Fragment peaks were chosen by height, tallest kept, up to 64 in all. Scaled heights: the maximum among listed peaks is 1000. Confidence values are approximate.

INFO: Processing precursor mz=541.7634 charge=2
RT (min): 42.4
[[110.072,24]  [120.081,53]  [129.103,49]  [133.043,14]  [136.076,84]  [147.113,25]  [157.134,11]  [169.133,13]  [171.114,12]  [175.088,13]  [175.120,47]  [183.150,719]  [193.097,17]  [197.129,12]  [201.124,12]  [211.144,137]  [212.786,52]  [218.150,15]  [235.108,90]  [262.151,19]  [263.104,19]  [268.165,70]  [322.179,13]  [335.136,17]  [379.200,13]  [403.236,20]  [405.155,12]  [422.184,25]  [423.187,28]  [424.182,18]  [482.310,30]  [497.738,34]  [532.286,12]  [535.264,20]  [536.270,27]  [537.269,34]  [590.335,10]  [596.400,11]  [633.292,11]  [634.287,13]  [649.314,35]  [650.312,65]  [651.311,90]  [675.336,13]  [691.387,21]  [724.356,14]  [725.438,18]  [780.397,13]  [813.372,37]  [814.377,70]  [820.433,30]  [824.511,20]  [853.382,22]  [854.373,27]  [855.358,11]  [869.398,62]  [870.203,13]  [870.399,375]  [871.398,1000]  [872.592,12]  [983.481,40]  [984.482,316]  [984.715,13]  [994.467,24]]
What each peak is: 147.113 -> y1 | 218.150 -> y2 | 590.335 -> y5 | 691.387 -> y6 | 820.433 -> y7 | 263.104 -> b2 | 129.103 -> y1-H2O | 201.124 -> y2-NH3 | 235.108 -> a2 | 120.081 -> Imm-F | 133.043 -> Imm-C(cam)
Peptide: DFETC[Carbamidomethyl]LVAK
ID confidence: 0.90
Other candidates: n/a
Chemical formula: C47H75N11O16S; Monoisotopic mass: 1081.5114 Da; Bond coverage: 5 of 8; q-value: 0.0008; Taxon: Danio rerio; Order not shown by the fragments: D1-F2, C5-V7

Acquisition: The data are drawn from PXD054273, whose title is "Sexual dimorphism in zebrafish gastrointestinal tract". The sample was sourced from Danio rerio. The proteins underwent trypsin digestion. Fragment spectra were generated by HCD and measured on Q Exactive HF.